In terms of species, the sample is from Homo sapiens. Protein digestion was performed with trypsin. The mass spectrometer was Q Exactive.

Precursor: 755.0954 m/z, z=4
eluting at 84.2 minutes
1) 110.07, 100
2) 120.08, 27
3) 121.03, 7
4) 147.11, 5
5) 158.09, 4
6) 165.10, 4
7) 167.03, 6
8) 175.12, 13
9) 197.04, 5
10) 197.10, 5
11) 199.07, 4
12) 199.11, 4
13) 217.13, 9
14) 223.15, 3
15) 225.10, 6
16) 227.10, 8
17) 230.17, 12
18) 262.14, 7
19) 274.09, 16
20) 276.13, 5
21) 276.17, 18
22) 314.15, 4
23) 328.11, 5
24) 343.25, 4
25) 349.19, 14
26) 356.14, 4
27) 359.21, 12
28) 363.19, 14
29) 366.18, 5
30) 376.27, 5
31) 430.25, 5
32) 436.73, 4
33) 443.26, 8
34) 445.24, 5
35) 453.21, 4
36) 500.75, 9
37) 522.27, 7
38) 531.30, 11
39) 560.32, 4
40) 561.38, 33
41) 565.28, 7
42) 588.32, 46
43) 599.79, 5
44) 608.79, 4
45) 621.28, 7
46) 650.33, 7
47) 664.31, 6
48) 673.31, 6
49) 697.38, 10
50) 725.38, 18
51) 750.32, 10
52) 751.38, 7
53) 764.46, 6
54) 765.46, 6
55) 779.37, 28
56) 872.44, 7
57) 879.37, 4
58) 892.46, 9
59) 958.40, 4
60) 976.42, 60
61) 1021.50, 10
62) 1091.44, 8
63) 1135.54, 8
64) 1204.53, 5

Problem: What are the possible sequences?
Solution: (tmt)-EATGHFQESEPFSHIDPEESEETR
Probability correct: 0.99
Runners-up: n/a

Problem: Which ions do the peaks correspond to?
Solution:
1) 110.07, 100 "imm H"
2) 120.08, 27 "imm F"
3) 121.03, 7 "unknown"
4) 147.11, 5 "unknown"
5) 158.09, 4 "y1-NH3"
6) 165.10, 4 "unknown"
7) 167.03, 6 "unknown"
8) 175.12, 13 "y1"
9) 197.04, 5 "unknown"
10) 197.10, 5 "internal SH-CO"
11) 199.07, 4 "unknown"
12) 199.11, 4 "internal EP-CO"
13) 217.13, 9 "unknown"
14) 223.15, 3 "unknown"
15) 225.10, 6 "internal SH"
16) 227.10, 8 "internal EP"
17) 230.17, 12 "intact tag"
18) 262.14, 7 "unknown"
19) 274.09, 16 "unknown"
20) 276.13, 5 "internal FQ"
21) 276.17, 18 "y2"
22) 314.15, 4 "unknown"
23) 328.11, 5 "unknown"
24) 343.25, 4 "unknown"
25) 349.19, 14 "unknown"
26) 356.14, 4 "internal PEE"
27) 359.21, 12 "b1"
28) 363.19, 14 "b5(2+)"
29) 366.18, 5 "internal HID"
30) 376.27, 5 "unknown"
31) 430.25, 5 "b2"
32) 436.73, 4 "b6(2+)"
33) 443.26, 8 "unknown"
34) 445.24, 5 "unknown"
35) 453.21, 4 "internal SHID"
36) 500.75, 9 "b7(2+)"
37) 522.27, 7 "unknown"
38) 531.30, 11 "b3"
39) 560.32, 4 "a4"
40) 561.38, 33 "unknown"
41) 565.28, 7 "b8(2+)"
42) 588.32, 46 "b4"
43) 599.79, 5 "b9-H2O(2+)"
44) 608.79, 4 "b9(2+)"
45) 621.28, 7 "y5"
46) 650.33, 7 "unknown"
47) 664.31, 6 "b10-H2O(2+)"
48) 673.31, 6 "b10(2+)"
49) 697.38, 10 "a5"
50) 725.38, 18 "b5"
51) 750.32, 10 "y6"
52) 751.38, 7 "unknown"
53) 764.46, 6 "unknown"
54) 765.46, 6 "unknown"
55) 779.37, 28 "unknown"
56) 872.44, 7 "b6"
57) 879.37, 4 "y7"
58) 892.46, 9 "unknown"
59) 958.40, 4 "y8-H2O"
60) 976.42, 60 "y8"
61) 1021.50, 10 "unknown"
62) 1091.44, 8 "y9"
63) 1135.54, 8 "unknown"
64) 1204.53, 5 "y10"

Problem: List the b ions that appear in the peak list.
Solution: b1, b2, b3, b4, b5, b6, b7, b8, b9 and b10.